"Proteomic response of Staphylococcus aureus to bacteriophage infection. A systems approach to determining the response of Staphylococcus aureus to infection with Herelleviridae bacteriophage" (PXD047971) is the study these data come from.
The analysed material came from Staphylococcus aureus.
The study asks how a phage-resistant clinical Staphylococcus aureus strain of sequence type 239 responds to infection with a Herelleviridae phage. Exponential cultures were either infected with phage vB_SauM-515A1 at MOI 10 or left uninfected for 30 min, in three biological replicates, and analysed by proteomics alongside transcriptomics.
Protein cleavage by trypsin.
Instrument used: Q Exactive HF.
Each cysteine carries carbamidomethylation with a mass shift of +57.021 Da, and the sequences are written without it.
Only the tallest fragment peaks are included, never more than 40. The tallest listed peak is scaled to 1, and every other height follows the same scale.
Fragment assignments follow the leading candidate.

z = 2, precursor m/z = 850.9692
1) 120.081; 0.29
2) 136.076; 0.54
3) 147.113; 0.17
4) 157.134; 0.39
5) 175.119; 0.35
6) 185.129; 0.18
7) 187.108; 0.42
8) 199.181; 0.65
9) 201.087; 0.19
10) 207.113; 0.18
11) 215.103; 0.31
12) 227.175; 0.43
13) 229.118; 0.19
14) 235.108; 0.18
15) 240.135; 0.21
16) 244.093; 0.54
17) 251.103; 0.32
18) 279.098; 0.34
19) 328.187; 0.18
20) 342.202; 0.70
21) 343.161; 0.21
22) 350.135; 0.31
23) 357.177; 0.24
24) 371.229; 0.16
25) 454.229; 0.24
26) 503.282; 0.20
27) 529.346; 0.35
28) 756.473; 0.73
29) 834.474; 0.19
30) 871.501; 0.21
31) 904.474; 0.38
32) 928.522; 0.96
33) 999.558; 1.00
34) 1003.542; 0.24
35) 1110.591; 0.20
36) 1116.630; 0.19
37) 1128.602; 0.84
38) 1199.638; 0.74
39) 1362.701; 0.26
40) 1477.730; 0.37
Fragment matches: 147.113 is y1 +K, 503.282 is y4 +DQL, 904.474 is y9, 1003.542 is y10 +V, 1116.630 is y11 +I, 215.103 is b2 +DV, 328.187 is b3 +L, 371.229 is y3-NH3, 454.229 is b5-H2O, 187.108 is a2
Putative IDs:
* DVLGSIIVGASSVDQLK (prob. 90%)
Molecular formula: C74H129N19O26 | Calculated monoisotopic mass: 1699.9356 Da | Matched intensity: 17% | Backbone bonds with an ion: 7 of 16 | Neutral mass: 1699.924 Da | Cleavage: one end was not made by the enzyme | Order taken from the database: D1-V2, G4-I6, G9-V13, D14-L16